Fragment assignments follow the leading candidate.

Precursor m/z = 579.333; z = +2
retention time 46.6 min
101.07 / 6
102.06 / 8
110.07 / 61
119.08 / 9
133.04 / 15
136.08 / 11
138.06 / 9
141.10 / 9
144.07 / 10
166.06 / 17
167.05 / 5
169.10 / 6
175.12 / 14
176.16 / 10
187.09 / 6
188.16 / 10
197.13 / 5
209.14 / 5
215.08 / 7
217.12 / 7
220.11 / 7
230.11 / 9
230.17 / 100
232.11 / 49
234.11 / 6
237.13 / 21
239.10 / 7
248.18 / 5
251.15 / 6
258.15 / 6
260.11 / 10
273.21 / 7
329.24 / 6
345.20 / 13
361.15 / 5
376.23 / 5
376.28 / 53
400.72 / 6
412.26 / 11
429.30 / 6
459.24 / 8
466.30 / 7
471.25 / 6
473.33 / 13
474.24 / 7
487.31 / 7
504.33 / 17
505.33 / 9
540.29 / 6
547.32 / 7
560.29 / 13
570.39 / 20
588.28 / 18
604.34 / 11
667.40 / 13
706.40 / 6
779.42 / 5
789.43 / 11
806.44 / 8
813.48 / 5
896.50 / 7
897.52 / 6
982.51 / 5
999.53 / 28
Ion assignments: C(cam) immonium (133.04), cleaved tag (230.17), b3 (361.15), y1 (376.28), y2 (473.33), a6 (560.29), y3 (570.39), b6 (588.28)
Peptide: LC[+57.0215]SAVGPPK[+229.1629]
Certainty: tentative, 40%
Also possible: something unlisted [tentative, 60%]
Measured neutral mass: 1156.651 Da

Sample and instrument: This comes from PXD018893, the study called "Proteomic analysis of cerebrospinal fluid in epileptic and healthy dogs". The sample comes from Canis lupus familiaris. Proteolytic enzyme: trypsin. Instrument for these spectra: Q Exactive Plus.